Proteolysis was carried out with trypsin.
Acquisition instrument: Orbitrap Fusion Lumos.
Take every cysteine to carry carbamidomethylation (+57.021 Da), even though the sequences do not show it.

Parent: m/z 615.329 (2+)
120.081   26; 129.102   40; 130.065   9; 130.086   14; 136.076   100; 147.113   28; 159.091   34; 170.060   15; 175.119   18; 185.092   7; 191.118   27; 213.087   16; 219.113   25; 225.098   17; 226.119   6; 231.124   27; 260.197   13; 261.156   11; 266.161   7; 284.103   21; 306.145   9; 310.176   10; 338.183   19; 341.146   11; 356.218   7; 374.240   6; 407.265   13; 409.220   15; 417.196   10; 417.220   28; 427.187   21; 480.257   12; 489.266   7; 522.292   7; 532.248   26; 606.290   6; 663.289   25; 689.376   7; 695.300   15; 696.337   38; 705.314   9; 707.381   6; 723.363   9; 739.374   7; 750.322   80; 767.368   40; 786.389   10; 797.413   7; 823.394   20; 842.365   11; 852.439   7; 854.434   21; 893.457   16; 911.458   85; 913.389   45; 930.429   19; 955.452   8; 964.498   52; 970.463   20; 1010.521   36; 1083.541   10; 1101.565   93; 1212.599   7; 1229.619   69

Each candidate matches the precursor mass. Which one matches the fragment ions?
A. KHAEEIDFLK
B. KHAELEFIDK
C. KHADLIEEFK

Option: A; peptide: KHAEEIDFLK. b and y ions that find a matching peak: 11 for A, 7 for B and 6 for C.

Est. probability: 0.99
Fragment assignments:
immonium F: 120.081
y_1-H2O: 129.102
y_1-NH3: 130.086
y_1: 147.113
y_2: 260.197
b_2: 266.161
y_3: 407.265
y_4: 522.292
b_7: 823.394
y_7: 893.457
y_8: 964.498
b_8: 970.463
b_9: 1083.541
y_9: 1101.565
Likely interfering peptide: AFVGGTSTVYAR (2+, m/z 614.82): y_1 175.119, b_2 219.113, y_3 409.220, y_7 797.413, y_8 854.434, y_9 911.458, y_10 1010.521